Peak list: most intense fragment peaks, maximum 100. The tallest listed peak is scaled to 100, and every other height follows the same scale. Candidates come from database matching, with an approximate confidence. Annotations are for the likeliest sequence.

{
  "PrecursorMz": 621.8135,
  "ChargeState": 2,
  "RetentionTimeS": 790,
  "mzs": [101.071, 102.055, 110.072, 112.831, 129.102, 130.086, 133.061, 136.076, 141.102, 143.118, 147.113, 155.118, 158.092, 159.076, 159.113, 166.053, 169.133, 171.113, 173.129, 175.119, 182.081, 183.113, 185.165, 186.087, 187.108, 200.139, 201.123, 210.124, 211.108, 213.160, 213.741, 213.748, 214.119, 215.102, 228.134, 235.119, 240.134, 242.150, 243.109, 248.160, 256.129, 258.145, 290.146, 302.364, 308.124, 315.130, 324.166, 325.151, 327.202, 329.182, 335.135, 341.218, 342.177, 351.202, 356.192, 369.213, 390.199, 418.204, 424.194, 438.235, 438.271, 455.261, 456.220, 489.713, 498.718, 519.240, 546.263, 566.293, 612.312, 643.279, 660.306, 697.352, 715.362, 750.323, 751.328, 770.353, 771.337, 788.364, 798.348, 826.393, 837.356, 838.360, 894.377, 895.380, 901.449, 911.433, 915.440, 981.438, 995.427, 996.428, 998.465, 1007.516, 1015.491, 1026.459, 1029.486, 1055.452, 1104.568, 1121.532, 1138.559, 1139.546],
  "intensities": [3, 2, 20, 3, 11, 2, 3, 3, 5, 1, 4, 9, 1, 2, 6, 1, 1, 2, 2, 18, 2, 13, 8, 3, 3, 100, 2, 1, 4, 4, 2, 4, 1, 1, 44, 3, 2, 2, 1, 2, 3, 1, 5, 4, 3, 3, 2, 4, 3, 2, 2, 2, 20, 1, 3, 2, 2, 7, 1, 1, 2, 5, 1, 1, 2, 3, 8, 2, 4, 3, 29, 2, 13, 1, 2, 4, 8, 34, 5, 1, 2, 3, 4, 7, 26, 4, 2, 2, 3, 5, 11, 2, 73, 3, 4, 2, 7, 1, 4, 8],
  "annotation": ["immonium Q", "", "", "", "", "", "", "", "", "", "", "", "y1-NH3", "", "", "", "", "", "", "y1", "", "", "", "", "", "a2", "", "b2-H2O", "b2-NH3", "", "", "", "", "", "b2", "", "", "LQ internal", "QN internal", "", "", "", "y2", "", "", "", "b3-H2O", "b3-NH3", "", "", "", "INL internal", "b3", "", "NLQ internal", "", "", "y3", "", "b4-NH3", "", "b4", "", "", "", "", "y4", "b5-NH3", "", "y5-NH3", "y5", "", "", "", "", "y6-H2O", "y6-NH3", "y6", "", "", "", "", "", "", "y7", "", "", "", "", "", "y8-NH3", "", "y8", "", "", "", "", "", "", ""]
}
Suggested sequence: NINLQNQQDR (very high)
Mods: none
Chemical formula: C49H83N19O19
Mass error: +1.0 ppm
Intensity explained: 63%
Bond coverage: 8 of 9
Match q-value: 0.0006
Observed mass: 1241.612 Da
Order taken from the database: N1-I2
Probably co-isolated: IVNAEPVEGADK, 2+, precursor 621.32. Ions: 147.113 [y1], 213.160 [b2], 327.202 [b3], 390.199 [y4], 519.240 [y5], 715.362 [y7], 915.440 [y9], 1029.486 [y10]

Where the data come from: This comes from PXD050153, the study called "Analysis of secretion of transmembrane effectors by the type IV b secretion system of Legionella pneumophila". Biological source: Legionella pneumophila. The proteins were cleaved with trypsin. How were the spectra acquired? On Q Exactive, using HCD.